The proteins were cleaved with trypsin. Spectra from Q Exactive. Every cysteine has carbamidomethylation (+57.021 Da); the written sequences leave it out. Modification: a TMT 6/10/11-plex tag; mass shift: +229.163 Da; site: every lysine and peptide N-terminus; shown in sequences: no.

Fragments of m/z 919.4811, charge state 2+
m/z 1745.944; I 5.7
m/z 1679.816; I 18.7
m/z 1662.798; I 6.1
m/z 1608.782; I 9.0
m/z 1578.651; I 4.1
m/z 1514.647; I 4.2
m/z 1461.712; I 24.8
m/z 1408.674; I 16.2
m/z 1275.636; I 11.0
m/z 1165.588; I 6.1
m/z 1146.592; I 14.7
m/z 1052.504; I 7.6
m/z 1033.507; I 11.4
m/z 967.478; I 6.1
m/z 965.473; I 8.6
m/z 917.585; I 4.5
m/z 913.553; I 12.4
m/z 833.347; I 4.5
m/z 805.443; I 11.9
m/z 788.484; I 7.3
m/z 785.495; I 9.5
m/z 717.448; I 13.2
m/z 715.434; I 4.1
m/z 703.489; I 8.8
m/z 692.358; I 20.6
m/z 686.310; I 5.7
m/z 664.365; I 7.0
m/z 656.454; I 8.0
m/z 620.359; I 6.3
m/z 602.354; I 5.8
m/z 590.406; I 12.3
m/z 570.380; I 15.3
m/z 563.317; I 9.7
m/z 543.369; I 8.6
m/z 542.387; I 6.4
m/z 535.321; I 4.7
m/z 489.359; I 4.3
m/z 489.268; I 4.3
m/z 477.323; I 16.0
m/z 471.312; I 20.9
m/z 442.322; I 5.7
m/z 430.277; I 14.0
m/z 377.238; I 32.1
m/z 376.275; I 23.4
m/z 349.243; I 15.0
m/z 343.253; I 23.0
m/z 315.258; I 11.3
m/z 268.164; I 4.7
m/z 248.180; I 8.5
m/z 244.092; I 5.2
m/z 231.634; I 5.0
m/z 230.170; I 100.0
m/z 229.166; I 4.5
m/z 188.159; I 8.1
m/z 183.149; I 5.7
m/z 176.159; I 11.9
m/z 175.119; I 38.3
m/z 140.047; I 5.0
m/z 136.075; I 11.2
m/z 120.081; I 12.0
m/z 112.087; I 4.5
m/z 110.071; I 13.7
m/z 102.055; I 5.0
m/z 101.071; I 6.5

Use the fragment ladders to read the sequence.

Precursor record: m/z 919.4811 | charge 2+ | neutral mass 1836.948 Da.

y ions, from the C-terminus, starting at water plus a proton (19.018):
y1 175.119: +156.101 = R
y(n) 430.277: +255.158 = a gap, perhaps R + V
y(n) 1033.507: +603.230 = a stretch of undetermined residues
y(n) 1146.592: +113.085 = L/I
y(n) 1275.636: +129.044 = E
y(n) 1461.712: +186.076 = W
From the last y ion up to MH+: 376.24 = F with the terminal +229.16

Take a proton (1.007) as the start and read the b series from the N-terminus:
b1 377.238: +376.231 = F with the terminal +229.16
b2 563.317: +186.079 = W
b3 692.358: +129.041 = E
b4 805.443: +113.085 = L/I
b5 965.473: +160.030 = C(+57.02)
b6 1052.504: +87.031 = S
b7 1165.588: +113.084 = L/I
b9 1408.674: +243.086 = a gap, perhaps D + Q, or E + N, or G + W

These singly charged ions give only part of the sequence: FWELCSL[243.086][255.158]R. L stands for leucine or isoleucine, which have the same mass.

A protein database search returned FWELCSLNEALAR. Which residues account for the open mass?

NE weighs 243.086, for the gap of 243.086.
ALA weighs 255.158, for the gap of 255.158.
Its calculated mass is 1836.940 Da, and the precursor gives 1836.948.

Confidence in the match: 0.99
Peak identities: y1+ (175.119) | y4+ (430.277) | y9+ (1033.507) | y10+ (1146.592) | y11+ (1275.636) | y12+ (1461.712) | b1+ (377.238) | b2+ (563.317) | b3+ (692.358) | b4+ (805.443) | b5+ (965.473) | b6+ (1052.504) | b7+ (1165.588) | b9+ (1408.674) | a1+ (349.243) | a2+ (535.321) | a3+ (664.365) | imm E (102.055) | imm R-NH3 (112.087) | imm F (120.081) | whole tag (230.170)